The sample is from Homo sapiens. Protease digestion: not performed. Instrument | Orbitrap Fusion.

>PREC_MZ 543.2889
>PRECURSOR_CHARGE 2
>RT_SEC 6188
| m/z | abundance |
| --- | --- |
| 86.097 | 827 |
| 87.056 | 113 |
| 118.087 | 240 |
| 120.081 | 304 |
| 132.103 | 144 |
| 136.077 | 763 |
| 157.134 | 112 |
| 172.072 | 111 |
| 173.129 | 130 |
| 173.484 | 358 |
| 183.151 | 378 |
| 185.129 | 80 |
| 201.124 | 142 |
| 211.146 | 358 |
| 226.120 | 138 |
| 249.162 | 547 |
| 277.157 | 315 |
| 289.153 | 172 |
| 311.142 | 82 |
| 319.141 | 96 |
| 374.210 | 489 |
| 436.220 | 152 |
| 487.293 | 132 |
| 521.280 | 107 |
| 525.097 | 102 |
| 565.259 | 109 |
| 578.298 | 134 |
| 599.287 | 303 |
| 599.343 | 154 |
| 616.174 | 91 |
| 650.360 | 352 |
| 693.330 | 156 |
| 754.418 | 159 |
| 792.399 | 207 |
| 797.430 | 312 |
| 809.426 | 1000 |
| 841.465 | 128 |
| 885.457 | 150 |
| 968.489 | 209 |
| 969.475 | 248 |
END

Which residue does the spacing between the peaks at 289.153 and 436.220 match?
The observed gap, 147.067, agrees with the residue mass of phenylalanine (F), 147.068.

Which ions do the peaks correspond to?
809.426 -> y7 | 86.097 -> imm(L/I) | 136.077 -> imm(Y) | 249.162 -> a2 | 374.210 -> b3 | 183.151 -> internal LP-CO | 211.146 -> internal LP | 650.360 -> b5 | 277.157 -> b2 | 797.430 -> b6 | 120.081 -> imm(F) | 599.287 -> y5 | 118.087 -> y1 | 968.489 -> b8 | 792.399 -> y7-NH3 | 289.153 -> y3 | 436.220 -> y4 | 578.298 -> internal PIYFG | 487.293 -> b4 | 87.056 -> imm(N) | 172.072 -> internal GN | 521.280 -> internal PIYF | 319.141 -> internal FGN | 311.142 -> internal YF

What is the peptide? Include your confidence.
  YLPIYFGNV, 0.99

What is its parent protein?
Mediator of RNA polymerase II transcription subunit 23 (MED23, Q9ULK4), residues 951 to 959.